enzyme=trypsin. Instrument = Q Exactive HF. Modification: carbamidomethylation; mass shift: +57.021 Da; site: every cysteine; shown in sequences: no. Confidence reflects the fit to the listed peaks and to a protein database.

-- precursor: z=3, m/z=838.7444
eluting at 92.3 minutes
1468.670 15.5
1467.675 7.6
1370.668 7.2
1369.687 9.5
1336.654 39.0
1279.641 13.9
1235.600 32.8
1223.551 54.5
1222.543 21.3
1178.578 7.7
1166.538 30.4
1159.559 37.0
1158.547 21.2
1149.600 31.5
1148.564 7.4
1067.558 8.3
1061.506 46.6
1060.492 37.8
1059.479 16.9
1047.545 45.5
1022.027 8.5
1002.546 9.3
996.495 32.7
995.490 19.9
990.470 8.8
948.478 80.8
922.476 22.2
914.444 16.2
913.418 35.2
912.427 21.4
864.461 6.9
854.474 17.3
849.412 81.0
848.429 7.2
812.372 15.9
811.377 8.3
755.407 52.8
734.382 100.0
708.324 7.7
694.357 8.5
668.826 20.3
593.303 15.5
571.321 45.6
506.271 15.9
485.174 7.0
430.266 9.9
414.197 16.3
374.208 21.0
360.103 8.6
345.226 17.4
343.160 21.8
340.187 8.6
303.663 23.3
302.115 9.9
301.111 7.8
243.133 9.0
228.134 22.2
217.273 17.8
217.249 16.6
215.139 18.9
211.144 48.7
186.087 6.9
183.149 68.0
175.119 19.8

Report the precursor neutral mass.
Mass (neutral) 2513.211 Da, computed as (m/z − 1.00728) × 3.

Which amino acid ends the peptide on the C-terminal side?
R (arginine).

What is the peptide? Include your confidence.
1. EDDLPRPSAQGLGMVVDYPEGLR | almost certain

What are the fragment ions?
175.119	y1
228.134	int(GLG)
345.226	y3
360.103	b3
571.321	y5
668.826	b13++
694.357	y13-H2O++
708.324	b6-H2O
734.382	y6
849.412	y7
948.478	y8
1047.545	y9
1166.538	b11
1178.578	y10
1235.600	y11
1279.641	b12
1336.654	b13
1467.675	b14
Likely also present: ELPIYFTAM[Oxidation]SPSFR (2+, m/z 837.91): b2 243.133, b3 340.187, y4 506.271, y5 593.303, y7 811.377, y8 912.427